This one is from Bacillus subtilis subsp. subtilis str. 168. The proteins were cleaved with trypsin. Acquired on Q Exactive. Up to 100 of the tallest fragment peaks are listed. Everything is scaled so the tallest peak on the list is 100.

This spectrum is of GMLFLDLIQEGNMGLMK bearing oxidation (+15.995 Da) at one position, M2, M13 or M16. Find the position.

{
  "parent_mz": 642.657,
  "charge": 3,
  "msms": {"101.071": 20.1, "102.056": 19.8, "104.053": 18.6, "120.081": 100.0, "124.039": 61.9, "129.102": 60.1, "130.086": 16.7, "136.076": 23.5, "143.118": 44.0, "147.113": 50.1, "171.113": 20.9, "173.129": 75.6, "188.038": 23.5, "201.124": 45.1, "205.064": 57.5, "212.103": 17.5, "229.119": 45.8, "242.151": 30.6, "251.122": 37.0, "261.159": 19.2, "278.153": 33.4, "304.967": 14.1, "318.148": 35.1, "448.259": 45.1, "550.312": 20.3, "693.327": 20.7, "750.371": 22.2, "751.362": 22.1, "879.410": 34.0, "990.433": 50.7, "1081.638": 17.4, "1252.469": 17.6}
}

The site of modification is M2; the peptide is GM[+15.9949]LFLDLIQEGNMGLMK. ion(s): b2 at 205.064, b3 at 318.148 and y8 at 879.410 | fits: M2 | does not fit: M13. For b2 at 205.064, b3 at 318.148 and y4 at 448.259, M2 gives a match and placement on M16 gives none.

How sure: very high
Ion assignments: 120.08 [immonium F], 129.10 [y1-H2O], 205.06 [b2], 990.43 [y9-NH3], 147.11 [y1], 229.12 [internal LD], 448.26 [y4], 201.12 [internal LD-CO], 143.12 [internal GL-CO], 318.15 [b3], 879.41 [y8], 278.15 [y2], 242.15 [internal IQ], 750.37 [y7], 171.11 [internal GL], 693.33 [b6], 101.07 [immonium Q], 102.06 [immonium E], 261.16 [internal LF], 104.05 [immonium M], 130.09 [y1-NH3]